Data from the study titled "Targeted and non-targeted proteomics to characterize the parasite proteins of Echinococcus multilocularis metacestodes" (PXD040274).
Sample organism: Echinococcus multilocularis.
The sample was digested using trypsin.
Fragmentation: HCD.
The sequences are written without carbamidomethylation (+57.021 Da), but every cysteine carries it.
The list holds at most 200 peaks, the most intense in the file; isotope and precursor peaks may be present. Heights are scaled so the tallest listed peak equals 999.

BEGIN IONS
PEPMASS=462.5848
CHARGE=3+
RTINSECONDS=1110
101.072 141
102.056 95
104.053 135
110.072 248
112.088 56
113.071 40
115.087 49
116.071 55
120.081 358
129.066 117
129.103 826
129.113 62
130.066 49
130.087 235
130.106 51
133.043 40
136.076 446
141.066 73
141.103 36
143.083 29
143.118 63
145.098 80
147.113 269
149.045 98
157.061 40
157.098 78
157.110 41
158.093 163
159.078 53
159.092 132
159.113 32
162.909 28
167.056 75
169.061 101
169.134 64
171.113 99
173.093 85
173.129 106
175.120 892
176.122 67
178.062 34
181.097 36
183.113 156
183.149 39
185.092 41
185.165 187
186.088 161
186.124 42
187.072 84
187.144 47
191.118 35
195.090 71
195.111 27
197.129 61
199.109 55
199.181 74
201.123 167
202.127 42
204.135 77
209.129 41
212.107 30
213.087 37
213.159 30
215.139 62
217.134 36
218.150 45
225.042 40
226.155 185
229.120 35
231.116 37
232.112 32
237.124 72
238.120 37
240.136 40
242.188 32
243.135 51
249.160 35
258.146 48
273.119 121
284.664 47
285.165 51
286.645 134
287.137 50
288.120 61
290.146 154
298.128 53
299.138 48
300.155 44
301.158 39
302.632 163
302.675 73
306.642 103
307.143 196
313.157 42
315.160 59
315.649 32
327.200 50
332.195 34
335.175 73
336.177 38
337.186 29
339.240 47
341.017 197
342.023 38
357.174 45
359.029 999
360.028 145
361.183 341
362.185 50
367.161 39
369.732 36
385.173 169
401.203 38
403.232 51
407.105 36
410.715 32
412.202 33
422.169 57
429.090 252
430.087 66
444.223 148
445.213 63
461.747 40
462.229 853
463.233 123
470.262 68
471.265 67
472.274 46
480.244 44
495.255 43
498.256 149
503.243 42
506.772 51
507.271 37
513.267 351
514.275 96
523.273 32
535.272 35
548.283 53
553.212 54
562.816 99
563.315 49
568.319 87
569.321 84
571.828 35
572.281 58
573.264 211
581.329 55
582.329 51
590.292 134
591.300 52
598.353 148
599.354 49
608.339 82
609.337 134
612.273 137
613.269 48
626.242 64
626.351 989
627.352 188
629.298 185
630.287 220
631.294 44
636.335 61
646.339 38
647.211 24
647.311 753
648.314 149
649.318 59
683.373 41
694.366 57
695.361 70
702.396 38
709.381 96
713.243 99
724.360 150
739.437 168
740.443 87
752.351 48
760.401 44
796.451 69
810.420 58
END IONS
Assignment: KPTGELLGQTADR
Posterior probability: 0.99
Lower-ranked matches: none
Modifications: none
Elemental formula: C58H100N18O21
Intensity explained: 37%
Bond coverage: 9 of 12
Protein match: Sj ts4 protein (EmuJ_000393000, A0A068XWY5)
Protein positions: 105-117
Stretches of unproven order: K1-P2, G4-E5, Q9-T10
Annotation: b6 (626.351), y1 (175.120), y6 (647.311), b5 (513.267), y3 (361.183), y6-NH3 (630.287), y5-NH3 (573.264), b6 M+1 (627.352), y6-H2O (629.298), b2 (226.155), internal PTGE (385.173), b7 (739.437), y1-NH3 (158.093), y2 (290.146), y6 M+1 (648.314), internal PTGEL (498.256), y4-H2O (444.223), a6 (598.353), imm. Q (101.072), y5-H2O(2+) (286.645), y5 (590.292), y2-NH3 (273.119), b5 M+1 (514.275), imm. E (102.056), b7 M+1 (740.443), b6-H2O (608.339), b8 (796.451), y1 M+1 (176.122), imm. R (129.113), internal TGE (288.120), y6 M+2 (649.318), y5-H2O (572.281), imm. R-NH3 (112.088), y5 M+1 (591.300), b3 (327.200), y5-NH3(2+) (287.137), y3 M+1 (362.185), a6 M+1 (599.354), y7 (760.401), y6-NH3 M+1 (631.294), internal GEL (300.155), b5-H2O (495.255), y1-H2O (157.110), b2-NH3 (209.129), internal TGEL (401.203), y3(2+) (181.097), y6-NH3(2+) (315.649)